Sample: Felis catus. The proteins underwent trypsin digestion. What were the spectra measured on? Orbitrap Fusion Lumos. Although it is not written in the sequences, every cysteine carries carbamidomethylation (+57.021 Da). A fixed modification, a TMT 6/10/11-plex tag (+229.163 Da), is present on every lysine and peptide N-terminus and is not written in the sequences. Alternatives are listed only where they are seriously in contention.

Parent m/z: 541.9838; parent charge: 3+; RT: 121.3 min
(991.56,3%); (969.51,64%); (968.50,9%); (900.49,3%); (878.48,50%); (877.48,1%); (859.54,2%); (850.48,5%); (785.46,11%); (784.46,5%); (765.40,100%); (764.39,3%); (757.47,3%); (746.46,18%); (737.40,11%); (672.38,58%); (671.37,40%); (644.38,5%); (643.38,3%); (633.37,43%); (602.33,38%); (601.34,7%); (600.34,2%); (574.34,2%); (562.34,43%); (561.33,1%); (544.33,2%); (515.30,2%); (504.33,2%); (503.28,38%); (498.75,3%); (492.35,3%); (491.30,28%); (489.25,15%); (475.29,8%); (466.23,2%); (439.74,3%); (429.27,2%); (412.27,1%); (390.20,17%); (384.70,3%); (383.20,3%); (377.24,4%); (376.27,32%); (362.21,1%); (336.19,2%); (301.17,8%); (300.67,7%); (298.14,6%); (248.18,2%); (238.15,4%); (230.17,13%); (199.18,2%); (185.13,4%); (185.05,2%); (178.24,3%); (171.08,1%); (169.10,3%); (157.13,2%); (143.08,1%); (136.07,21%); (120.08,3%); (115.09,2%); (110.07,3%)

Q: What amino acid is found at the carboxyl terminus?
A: Residue: lysine (K).

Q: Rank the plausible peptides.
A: SGDLYILAADK [high, 99%]

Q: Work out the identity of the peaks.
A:
mz,ion
376.27,y1 +K
491.30,y2 +D
562.34,y3 +A
633.37,y4 +A
746.46,y5 +L
859.54,y6 +I
489.25,b3 +SGD
602.33,b4 +L
765.40,b5 +Y
878.48,b6 +I
991.56,b7 +L
544.33,y3-H2O
574.34,a4
737.40,a5
850.48,a6
115.09,internal-AA-CO
143.08,internal-AA
157.13,internal-LA-CO
185.13,internal-LA
136.07,Imm-Y
230.17,whole tag

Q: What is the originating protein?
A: isoleucine--tRNA ligase (IARS2, A0ABI7W322), residues 353 to 363.

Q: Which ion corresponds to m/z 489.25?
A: Peak m/z 489.25 -> b3: the first 3 residues (SGD), charge 1+.

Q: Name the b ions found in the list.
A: b3, b4, b5, b6 and b7.

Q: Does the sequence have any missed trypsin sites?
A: None.